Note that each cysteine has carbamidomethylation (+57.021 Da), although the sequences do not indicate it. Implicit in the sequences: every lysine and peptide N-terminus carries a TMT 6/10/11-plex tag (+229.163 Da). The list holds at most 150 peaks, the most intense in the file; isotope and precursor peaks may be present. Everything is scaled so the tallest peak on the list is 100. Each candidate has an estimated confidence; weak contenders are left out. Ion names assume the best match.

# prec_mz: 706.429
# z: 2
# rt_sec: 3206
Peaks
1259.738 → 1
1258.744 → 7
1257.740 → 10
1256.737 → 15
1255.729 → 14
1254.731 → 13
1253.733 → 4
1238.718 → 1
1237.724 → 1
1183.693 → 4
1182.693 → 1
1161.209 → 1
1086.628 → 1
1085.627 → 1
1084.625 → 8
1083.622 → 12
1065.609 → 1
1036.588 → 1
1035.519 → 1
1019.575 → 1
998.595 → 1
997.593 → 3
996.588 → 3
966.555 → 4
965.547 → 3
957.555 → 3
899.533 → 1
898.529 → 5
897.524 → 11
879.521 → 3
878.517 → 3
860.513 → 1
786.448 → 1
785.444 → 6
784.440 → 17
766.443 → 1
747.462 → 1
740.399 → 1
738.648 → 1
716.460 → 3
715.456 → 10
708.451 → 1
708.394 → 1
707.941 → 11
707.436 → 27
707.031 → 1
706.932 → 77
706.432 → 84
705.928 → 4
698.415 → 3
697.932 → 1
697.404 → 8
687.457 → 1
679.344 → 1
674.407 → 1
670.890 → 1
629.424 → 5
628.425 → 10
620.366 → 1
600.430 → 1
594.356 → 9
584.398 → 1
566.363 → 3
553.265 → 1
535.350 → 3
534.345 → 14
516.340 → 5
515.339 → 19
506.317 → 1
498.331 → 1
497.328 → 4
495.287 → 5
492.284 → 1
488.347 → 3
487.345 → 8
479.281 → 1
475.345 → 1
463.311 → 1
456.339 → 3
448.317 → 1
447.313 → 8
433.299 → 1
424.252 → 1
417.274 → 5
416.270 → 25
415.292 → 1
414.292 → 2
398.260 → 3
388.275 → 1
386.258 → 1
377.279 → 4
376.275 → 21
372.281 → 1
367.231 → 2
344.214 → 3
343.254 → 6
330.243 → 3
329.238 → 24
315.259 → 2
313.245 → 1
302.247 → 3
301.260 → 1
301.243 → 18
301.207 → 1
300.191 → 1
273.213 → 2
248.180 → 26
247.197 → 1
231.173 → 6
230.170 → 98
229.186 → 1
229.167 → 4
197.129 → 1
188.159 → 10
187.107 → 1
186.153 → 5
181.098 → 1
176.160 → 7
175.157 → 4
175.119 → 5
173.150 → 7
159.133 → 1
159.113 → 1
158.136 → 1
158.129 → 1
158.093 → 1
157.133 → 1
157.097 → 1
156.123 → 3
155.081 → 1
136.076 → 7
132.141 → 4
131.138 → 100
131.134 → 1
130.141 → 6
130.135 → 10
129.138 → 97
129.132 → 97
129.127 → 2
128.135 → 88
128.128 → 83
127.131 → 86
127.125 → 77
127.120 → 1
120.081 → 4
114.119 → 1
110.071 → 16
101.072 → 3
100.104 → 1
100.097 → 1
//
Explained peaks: 376.275 y(1) +K; 447.313 y(2) +A; 534.345 y(3) +S; 697.404 y(4) +Y; 784.440 y(5) +S; 897.524 y(6) +L; 996.588 y(7) +V; 1083.622 y(8) +S; 329.238 b(1) +V; 416.270 b(2) +S; 515.339 b(3) +V; 628.425 b(4) +L; 715.456 b(5) +S; 878.517 b(6) +Y; 965.547 b(7) +S; 1036.588 b(8) +A; 1065.609 y(8)-H2O; 398.260 b(2)-H2O; 497.328 b(3)-H2O; 860.513 b(6)-H2O; 301.243 a(1); 388.275 a(2); 487.345 a(3); 600.430 a(4); 687.457 a(5); 706.432 precursor++; 159.113 internal-SV-CO; 187.107 internal-SV; 300.191 internal-SVL; 136.076 Y immonium; 230.170 whole tag; 127.120 tag reporter; 127.125 tag reporter; 127.131 tag reporter; 128.128 tag reporter; 128.135 tag reporter; 129.127 tag reporter; 129.132 tag reporter; 129.138 tag reporter; 130.135 tag reporter; 130.141 tag reporter; 131.134 tag reporter; 131.138 tag reporter; 132.141 tag reporter isotope; 231.173 whole tag isotope; 302.247 a(1) isotope; 330.243 b(1) isotope; 377.279 y(1) isotope; 417.274 b(2) isotope; 448.317 y(2) isotope; 488.347 a(3) isotope; 498.331 b(3)-H2O isotope; 516.340 b(3) isotope; 535.350 y(3) isotope; 629.424 b(4) isotope; 706.932 precursor++ isotope; 707.436 precursor++ 2nd isotope; 707.941 precursor++ 3rd isotope; 716.460 b(5) isotope; 785.444 y(5) isotope; 786.448 y(5) 2nd isotope; 879.521 b(6) isotope; 898.529 y(6) isotope; 899.533 y(6) 2nd isotope; 966.555 b(7) isotope; 997.593 y(7) isotope; 998.595 y(7) 2nd isotope; 1084.625 y(8) isotope; 1085.627 y(8) 2nd isotope; 1086.628 y(8) 3rd isotope
Possible identities:
1) VSVLSYSAK [confident]
Modifications: only the fixed ones; Calculated monoisotopic mass: 1410.8488 Da; Explained intensity: 83%; Bonds covered: 8 of 8; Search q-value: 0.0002; Protein's organism: Oreochromis niloticus; Precursor neutral mass: 1410.843 Da

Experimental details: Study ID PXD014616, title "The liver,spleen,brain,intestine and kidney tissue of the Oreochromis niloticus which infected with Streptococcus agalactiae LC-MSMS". Taxon: Oreochromis niloticus niloticus. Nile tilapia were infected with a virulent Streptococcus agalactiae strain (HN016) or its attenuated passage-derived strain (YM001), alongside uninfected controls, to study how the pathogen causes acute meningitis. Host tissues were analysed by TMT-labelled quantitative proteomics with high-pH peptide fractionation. Conditions of this sample: fraction: 10. Enzymatic digestion was performed using trypsin. Run on Q Exactive, fragmented with HCD.